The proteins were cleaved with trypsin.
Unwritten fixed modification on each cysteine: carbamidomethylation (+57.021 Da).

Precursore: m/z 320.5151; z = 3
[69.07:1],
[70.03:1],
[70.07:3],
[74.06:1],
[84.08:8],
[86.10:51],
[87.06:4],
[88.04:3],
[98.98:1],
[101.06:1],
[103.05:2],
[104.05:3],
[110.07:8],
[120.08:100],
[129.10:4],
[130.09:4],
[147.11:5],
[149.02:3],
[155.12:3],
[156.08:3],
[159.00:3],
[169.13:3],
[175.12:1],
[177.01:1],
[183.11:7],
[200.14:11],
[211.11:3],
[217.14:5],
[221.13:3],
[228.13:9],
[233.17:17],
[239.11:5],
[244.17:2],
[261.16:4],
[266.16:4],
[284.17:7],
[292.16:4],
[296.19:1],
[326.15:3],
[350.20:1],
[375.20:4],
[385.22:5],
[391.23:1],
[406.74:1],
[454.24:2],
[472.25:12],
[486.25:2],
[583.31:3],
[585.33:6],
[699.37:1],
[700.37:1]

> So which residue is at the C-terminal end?
Lysine (K)

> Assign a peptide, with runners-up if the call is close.
FLNLSTHK, near certain

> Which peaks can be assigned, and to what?
y1 147.11, y1(2+) 74.06, y2 284.17, y3 385.22, y4 472.25, y5 585.33, y6 699.37, y6(2+) 350.20, y7(2+) 406.74, b2 261.16, b3 375.20, y1-18 129.10, y1-17 130.09, y2-18 266.16, y4-18 454.24, a2 233.17, LN-28 internal 200.14, LN internal 228.13, TH internal 239.11, STH internal 326.15, imm(K-17) 84.08, imm(L/I) 86.10, imm(N) 87.06, imm(H) 110.07, imm(F) 120.08

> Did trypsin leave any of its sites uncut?
None.